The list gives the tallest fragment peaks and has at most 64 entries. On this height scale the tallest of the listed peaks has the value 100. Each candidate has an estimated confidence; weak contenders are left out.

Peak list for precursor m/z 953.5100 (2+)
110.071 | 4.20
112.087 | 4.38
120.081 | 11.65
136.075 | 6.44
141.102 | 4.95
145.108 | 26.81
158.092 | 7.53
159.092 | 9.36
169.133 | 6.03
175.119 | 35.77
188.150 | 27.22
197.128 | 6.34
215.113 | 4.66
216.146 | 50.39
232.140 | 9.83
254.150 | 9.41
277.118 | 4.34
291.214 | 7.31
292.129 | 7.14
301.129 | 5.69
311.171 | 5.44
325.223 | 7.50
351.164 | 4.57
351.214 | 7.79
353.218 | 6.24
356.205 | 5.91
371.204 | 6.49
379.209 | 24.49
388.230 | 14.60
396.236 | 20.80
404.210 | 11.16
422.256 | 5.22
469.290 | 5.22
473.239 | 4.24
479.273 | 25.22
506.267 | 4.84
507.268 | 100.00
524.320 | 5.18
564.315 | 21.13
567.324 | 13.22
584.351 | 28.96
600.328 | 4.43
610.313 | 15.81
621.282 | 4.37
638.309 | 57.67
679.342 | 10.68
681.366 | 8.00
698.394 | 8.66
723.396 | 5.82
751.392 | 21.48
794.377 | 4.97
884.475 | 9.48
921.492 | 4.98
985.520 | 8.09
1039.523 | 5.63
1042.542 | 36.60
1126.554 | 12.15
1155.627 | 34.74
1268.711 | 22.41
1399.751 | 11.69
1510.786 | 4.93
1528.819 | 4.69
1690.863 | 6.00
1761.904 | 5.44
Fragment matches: y1 +R = 175.119, y2 +G = 232.140, y4 +GV = 388.230, y6 +PV = 584.351, y7 +N = 698.394, y8 +W = 884.475, y9 +T = 985.520, y10 +G = 1042.542, y11 +L = 1155.627, y12 +I = 1268.711, y13 +M = 1399.751, y15 +YQ = 1690.863, b1 +[+144.1021]-A = 216.146, b2 +Y = 379.209, b3 +Q = 507.268, b4 +M = 638.309, b5 +I = 751.392, b7 +LG = 921.492, y1-17 = 158.092, y2-17 = 215.113, y4-17 = 371.204, y6-17 = 567.324, y7-17 = 681.366, y14-17 = 1510.786, b4-17 = 621.282, a1 = 188.150, a2 = 351.214, a3 = 479.273, a4 = 610.313, a5 = 723.396, PV-28 internal = 169.133, PV internal = 197.128, PVG internal = 254.150, YQ internal = 292.129, WN internal = 301.129, NPV internal = 311.171, PVGV internal = 353.218, immonium R-17 = 112.087, immonium Y = 136.075, immonium W = 159.092, intact tag = 145.108
Top hit: [+144.1021]-AYQMILGTWNPVGVGR [99%]
Modifications: an iTRAQ 4-plex tag on the N-terminus
Error: +0.1 ppm
Intensity explained: 80%
Backbone bonds with an ion: 13 of 15
From protein: Ciliary microtubule-associated protein 2 (Cimap2, A2AVQ5)
Protein positions: 338-353
Neutral mass: 1905.005 Da
Order taken from the database: P11-V12, G13-V14

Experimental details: Taxon: Mus musculus. Sample details: material: sperm; itraq mix: Cmtm4 knockout and wild type. The peptides result from digestion with trypsin. The spectra were recorded on Q Exactive.